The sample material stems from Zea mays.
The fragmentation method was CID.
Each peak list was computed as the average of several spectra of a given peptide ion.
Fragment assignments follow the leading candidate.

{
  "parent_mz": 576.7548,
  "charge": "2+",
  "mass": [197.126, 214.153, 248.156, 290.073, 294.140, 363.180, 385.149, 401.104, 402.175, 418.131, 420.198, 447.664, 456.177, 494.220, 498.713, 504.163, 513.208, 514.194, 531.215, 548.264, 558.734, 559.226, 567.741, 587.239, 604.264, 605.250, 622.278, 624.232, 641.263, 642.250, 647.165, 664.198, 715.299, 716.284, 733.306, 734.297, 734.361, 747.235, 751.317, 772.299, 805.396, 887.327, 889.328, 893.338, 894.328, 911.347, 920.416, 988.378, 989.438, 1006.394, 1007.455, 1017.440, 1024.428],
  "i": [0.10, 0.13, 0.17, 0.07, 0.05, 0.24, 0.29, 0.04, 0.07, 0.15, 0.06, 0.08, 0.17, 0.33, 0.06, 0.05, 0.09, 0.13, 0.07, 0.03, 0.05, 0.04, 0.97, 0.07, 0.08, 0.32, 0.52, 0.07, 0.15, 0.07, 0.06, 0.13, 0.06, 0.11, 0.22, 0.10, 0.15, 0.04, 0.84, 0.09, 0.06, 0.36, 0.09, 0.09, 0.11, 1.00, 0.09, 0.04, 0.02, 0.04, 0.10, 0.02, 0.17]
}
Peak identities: a_2+ 214.153, y_2+ 248.156, internal C(cam)E 290.073, y_3+ 363.180, b_3-NH3+ 385.149, b_3+ 402.175, internal C(cam)EQ 418.131, y_7-NH3++ 447.664, y_7++ 456.177, y_4+ 494.220, internal EQMD 504.163, b_4-H2O+ 513.208, b_4-NH3+ 514.194, b_4+ 531.215, parent-H2O++ 567.741, y_5-H2O+ 604.264, y_5-NH3+ 605.250, y_5+ 622.278, b_5-H2O+ 641.263, b_5-NH3+ 642.250, y_6-H2O+ 733.306, y_6-NH3+ 734.297, y_6+ 751.317, b_6-H2O+ 772.299, b_7-H2O+ 887.327, y_7-H2O+ 893.338, y_7-NH3+ 894.328, y_7+ 911.347, b_8-H2O+ 988.378, y_8+ 1024.428
Matches:
* QLC(cam)EQMDTK (0.99)
Matched intensity: 82%; Cleavages seen: 7 of 8; Order taken from the database: T8-K9